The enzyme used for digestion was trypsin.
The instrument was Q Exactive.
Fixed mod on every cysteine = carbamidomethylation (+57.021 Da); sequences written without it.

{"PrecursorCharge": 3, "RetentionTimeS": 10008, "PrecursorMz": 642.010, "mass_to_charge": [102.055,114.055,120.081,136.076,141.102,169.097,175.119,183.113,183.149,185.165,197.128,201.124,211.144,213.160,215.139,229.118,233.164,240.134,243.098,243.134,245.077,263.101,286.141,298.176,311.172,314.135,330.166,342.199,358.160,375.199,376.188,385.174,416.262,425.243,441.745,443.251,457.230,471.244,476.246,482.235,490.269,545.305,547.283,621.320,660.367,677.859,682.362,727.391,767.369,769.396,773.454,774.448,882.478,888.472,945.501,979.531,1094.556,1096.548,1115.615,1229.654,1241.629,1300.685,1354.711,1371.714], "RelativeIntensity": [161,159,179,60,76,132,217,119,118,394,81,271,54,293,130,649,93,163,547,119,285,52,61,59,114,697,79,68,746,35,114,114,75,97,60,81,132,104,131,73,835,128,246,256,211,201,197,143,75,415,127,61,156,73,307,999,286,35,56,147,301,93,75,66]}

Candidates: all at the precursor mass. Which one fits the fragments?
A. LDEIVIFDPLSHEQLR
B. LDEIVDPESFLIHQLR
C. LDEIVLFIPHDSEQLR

Candidate A. Matched fragment ions of the b and y series: 19 for A, 9 for B and 12 for C.

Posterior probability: 99%
Fragment assignments: 102.055 -> immonium E, 120.081 -> immonium F, 175.119 -> y1, 183.149 -> internal PL-CO, 185.165 -> internal IV-CO, 201.124 -> a2, 211.144 -> internal PL, 213.160 -> internal IV, 215.139 -> internal EI-CO, 229.118 -> b2, 243.134 -> internal EI, 245.077 -> internal DE, 263.101 -> internal FD, 298.176 -> internal PLS, 330.166 -> a3, 342.199 -> internal EIV, 358.160 -> b3, 376.188 -> internal IFD, 416.262 -> y3, 441.745 -> y7²⁺, 443.251 -> a4, 457.230 -> internal DEIV, 471.244 -> b4, 490.269 -> y8²⁺, 545.305 -> y4, 621.320 -> y10²⁺, 677.859 -> y11²⁺, 682.362 -> y5, 727.391 -> y12²⁺, 769.396 -> y6, 882.478 -> y7, 945.501 -> b8, 979.531 -> y8, 1094.556 -> y9, 1241.629 -> y10, 1354.711 -> y11